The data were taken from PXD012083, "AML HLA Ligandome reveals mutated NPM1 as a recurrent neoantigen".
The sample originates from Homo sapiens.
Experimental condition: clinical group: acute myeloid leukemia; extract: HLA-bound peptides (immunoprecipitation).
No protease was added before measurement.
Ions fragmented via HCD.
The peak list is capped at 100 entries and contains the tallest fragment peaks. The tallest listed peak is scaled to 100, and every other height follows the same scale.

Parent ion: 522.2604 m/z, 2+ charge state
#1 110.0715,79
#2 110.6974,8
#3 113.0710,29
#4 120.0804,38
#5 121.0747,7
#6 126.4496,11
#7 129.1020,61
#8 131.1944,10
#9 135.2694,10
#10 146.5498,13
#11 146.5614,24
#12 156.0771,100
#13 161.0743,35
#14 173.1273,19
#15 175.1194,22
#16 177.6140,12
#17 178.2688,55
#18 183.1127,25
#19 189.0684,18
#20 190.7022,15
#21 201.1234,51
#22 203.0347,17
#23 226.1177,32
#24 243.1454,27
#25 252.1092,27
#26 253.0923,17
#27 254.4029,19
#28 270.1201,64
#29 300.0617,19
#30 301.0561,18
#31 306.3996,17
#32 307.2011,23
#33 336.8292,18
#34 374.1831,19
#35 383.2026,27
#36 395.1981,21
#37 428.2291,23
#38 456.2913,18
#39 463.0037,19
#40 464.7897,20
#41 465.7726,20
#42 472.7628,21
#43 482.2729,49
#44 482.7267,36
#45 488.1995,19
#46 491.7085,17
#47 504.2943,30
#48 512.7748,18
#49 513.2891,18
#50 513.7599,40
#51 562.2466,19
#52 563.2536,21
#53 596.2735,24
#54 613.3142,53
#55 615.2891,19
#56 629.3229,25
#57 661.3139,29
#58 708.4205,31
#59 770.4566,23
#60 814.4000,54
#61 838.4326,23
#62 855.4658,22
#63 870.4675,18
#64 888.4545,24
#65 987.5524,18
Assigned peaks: 156.0771 [y1 +H]; 270.1201 [y2 +N]; 383.2026 [y3 +I]; 482.2729 [y4 +V]; 613.3142 [y5 +M]; 855.4658 [y7 +NK]; 428.2291 [y7++]; 189.0684 [b2 +GM]; 562.2466 [b5 +NKM]; 661.3139 [b6 +V]; 888.4545 [b8 +IN]; 252.1092 [y2-H2O]; 253.0923 [y2-NH3]; 838.4326 [y7-NH3]; 161.0743 [a2]; 374.1831 [int. MNK]; 110.0715 [Imm-H]
Sequence: GMNKMVINH (99%)
Share of listed intensity explained: 36% | Cleavages seen: 6 of 8 | Protein match: T-complex protein 1 subunit theta (CCT8, P50990) | Location: 51-59 | Taxon: Homo sapiens | Precursor neutral mass: 1042.506 Da